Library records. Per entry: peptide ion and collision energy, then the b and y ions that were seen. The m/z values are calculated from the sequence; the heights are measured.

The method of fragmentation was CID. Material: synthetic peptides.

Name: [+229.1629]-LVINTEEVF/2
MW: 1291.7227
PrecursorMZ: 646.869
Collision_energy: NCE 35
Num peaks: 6
265.155 12 y2
555.407 24 b3
624.288 12 y5
770.497 6 b5
899.540 12 b6
1028.583 100 b7

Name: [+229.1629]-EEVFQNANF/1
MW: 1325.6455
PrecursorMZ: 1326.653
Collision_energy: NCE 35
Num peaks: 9
488.255 32 b2
587.324 52 b3
734.392 54 b4
740.336 1 y6
862.451 78 b5
968.447 1 y8
976.494 90 b6
1047.531 100 b7
1161.574 93 b8

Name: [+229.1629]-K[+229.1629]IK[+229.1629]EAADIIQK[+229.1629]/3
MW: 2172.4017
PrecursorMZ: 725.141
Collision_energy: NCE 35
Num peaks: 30
294.218 2 b1²⁺
376.276 41 y1
458.787 1 y6²⁺
504.334 62 y2
529.389 28 b3²⁺
587.428 27 b1
593.910 100 b4²⁺
617.418 50 y3
629.429 62 b5²⁺
664.947 76 b6²⁺
700.512 15 b2
730.502 69 y4
737.456 11 y9²⁺
779.003 86 b8²⁺
793.998 19 y10²⁺
835.545 84 b9²⁺
845.529 28 y5
899.574 63 b10²⁺
916.567 18 y6
987.604 27 y7
1057.770 2 b3
1116.646 8 y8
1186.813 2 b4
1257.850 2 b5
1328.887 2 b6
1443.914 6 b7
1473.904 1 y9
1556.998 2 b8
1586.988 1 y10
1670.082 4 b9

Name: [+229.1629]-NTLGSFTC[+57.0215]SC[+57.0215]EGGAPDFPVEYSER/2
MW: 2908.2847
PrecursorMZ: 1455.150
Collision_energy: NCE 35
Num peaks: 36
445.261 3 b2
554.257 7 y4
558.345 3 b3
615.366 4 b4
683.299 4 y5
683.817 1 y12²⁺
702.398 4 b5
782.368 2 y6
849.467 6 b6
879.421 21 y7
900.381 1 y16²⁺
950.514 8 b7
980.396 1 y17²⁺
1026.489 100 y8
1104.454 2 y19²⁺
1110.545 5 b8
1141.516 3 y9
1147.970 1 y20²⁺
1197.577 4 b9
1233.023 3 y22²⁺
1238.569 47 y10
1283.547 2 y23²⁺
1309.606 5 y11
1357.608 4 b10
1366.627 5 y12
1423.649 35 y13
1486.650 15 b11
1543.672 5 b12
1552.691 4 y14
1600.693 11 b13
1671.730 34 b14
1712.722 3 y15
1768.783 2 b15
1799.754 4 y16
1883.810 46 b16
1959.785 3 y17

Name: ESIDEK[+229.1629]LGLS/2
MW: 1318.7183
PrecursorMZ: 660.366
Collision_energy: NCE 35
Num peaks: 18
217.082 1 b2
219.134 1 y2
330.166 1 b3
389.239 2 y4
445.193 2 b4
466.250 1 b6²⁺
495.787 2 y7²⁺
522.792 4 b7²⁺
551.303 100 b8²⁺
574.235 1 b5
595.845 3 y9²⁺
607.845 90 b9²⁺
746.497 3 y5
875.540 3 y6
931.493 6 b6
990.567 4 y7
1044.578 4 b7
1101.599 2 b8

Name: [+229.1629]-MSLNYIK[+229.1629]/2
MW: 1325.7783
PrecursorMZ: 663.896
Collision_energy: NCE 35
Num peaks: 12
361.211 48 b1
376.276 99 y1
448.243 50 b2
489.360 58 y2
561.327 39 b3
652.423 43 y3
675.370 51 b4
766.466 76 y4
838.433 76 b5
879.550 40 y5
951.517 64 b6
966.582 100 y6

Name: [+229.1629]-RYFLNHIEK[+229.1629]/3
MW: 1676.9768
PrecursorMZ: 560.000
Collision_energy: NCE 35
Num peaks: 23
309.705 1 y3²⁺
348.705 2 b3²⁺
376.276 39 y1
378.234 11 y4²⁺
386.271 2 b1
405.247 3 b4²⁺
435.256 2 y5²⁺
462.269 17 b5²⁺
491.798 2 y6²⁺
505.318 83 y2
530.798 100 b6²⁺
549.335 10 b2
565.332 4 y7²⁺
587.340 36 b7²⁺
618.402 41 y3
646.864 3 y8²⁺
651.861 23 b8²⁺
696.403 4 b3
755.461 6 y4
809.487 4 b4
869.504 2 y5
923.530 12 b5
1060.589 4 b6

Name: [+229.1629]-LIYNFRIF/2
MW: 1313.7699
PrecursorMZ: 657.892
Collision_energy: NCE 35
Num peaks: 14
279.170 2 y2
343.254 16 b1
430.227 4 y6²⁺
435.271 2 y3
456.338 16 b2
518.811 100 b6²⁺
575.353 16 b7²⁺
582.340 3 y4
619.402 10 b3
696.383 4 y5
733.445 17 b4
859.446 18 y6
880.513 7 b5
972.530 22 y7